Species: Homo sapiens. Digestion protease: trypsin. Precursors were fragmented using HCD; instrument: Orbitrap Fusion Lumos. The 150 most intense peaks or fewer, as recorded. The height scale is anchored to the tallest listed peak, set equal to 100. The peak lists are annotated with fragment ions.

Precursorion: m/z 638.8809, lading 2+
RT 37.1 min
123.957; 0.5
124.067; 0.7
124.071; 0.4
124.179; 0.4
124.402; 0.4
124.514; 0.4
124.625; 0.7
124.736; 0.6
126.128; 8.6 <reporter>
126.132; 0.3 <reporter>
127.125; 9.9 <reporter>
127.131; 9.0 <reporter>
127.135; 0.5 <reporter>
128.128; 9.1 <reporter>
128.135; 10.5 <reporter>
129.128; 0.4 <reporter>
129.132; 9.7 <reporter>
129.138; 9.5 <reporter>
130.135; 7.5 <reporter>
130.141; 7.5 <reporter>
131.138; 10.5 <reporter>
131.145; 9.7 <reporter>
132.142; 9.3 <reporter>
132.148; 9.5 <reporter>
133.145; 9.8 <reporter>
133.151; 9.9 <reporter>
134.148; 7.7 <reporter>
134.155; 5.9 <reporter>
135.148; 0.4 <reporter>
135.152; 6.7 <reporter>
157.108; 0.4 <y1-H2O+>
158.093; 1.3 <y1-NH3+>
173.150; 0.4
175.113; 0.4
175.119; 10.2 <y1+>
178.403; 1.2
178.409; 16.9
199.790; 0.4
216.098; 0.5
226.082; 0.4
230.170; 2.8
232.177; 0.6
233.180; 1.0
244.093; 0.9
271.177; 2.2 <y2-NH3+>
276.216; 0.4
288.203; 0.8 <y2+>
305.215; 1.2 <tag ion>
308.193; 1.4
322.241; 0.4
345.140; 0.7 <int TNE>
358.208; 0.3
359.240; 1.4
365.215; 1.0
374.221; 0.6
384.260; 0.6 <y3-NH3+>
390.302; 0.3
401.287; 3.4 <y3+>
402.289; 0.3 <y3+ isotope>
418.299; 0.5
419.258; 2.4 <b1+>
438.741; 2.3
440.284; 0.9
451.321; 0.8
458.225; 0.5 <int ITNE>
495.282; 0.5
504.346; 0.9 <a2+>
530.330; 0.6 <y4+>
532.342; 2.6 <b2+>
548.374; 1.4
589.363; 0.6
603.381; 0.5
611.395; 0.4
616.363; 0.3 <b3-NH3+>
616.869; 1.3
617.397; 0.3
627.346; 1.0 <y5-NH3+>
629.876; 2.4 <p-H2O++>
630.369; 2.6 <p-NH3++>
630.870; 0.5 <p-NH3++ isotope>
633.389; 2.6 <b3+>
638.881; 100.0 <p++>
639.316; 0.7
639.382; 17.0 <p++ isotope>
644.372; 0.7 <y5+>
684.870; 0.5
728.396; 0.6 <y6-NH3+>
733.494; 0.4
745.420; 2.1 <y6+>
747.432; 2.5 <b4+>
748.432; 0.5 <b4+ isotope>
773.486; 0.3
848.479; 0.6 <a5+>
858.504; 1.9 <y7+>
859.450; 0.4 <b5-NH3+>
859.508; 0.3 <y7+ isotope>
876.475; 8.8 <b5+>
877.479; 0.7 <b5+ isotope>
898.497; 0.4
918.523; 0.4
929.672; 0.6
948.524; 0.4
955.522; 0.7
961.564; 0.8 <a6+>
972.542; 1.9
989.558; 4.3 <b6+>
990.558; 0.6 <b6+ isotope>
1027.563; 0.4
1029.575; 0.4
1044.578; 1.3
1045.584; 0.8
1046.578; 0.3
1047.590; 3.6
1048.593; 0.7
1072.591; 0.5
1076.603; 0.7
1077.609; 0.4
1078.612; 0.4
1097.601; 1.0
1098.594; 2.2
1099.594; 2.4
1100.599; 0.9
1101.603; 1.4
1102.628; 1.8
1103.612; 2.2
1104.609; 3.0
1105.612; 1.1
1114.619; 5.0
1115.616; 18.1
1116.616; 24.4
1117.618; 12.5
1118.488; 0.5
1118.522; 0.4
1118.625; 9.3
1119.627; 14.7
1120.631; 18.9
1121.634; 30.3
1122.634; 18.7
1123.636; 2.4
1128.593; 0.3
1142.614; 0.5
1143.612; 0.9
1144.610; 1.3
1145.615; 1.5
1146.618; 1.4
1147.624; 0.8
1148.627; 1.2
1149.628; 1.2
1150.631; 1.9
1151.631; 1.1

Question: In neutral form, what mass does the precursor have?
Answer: 1275.747 Da [(m/z − 1.00728) × 2].

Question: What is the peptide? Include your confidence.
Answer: [+304.2071]-NITNELLR
Confidence: 99%

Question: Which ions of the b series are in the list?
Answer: b1, b2, b3, b4, b5 and b6.

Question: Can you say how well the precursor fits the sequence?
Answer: The error is +0.1 ppm relative to the theoretical m/z of 638.8808.

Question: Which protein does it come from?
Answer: Periplakin (PPL, O60437), residues 551 to 558.

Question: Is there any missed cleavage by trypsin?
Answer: No site was missed.